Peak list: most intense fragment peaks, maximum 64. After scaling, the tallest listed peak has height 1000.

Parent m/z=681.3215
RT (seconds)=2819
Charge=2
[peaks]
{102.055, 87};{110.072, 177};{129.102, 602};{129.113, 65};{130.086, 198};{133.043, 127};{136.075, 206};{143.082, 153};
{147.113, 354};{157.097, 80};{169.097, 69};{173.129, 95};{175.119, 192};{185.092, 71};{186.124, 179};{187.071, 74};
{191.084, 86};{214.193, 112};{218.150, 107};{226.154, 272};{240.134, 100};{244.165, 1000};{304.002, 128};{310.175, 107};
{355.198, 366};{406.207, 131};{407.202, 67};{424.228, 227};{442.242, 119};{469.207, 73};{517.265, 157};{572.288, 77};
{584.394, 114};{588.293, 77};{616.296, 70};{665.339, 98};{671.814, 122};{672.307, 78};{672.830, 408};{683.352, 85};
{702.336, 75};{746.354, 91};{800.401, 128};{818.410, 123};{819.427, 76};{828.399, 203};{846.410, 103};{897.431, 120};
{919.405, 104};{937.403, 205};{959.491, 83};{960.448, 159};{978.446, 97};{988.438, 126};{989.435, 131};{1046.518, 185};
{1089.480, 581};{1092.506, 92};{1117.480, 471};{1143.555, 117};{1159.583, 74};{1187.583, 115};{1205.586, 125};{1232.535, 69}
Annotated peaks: {"y1": 147.113, "y2": 218.150, "y5": 517.265, "y6": 588.293, "y7": 702.336, "y10": 959.491, "y11": 1046.518, "y12": 1143.555, "y12^2": 572.288, "y1-H2O": 129.102, "y1-NH3": 130.086, "a2": 191.084, "prec-H2O^2": 672.307}
Putative peptide: SMPSGSLNAPSDAK (near certain, 99%)
Modified residues: none
Matched intensity: 21%
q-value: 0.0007
Observed mass: 1360.628 Da
Residues the ladder does not order: S1-M2, G5-L7, P10-D12

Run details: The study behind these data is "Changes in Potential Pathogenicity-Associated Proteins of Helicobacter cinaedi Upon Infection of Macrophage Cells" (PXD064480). The biological material was derived from Helicobacter cinaedi CCUG 18818 = ATCC BAA-847. Experimental condition: strain: ATCC BAA-847. Enzymatic digestion was performed using trypsin. Instrument: Q Exactive HF.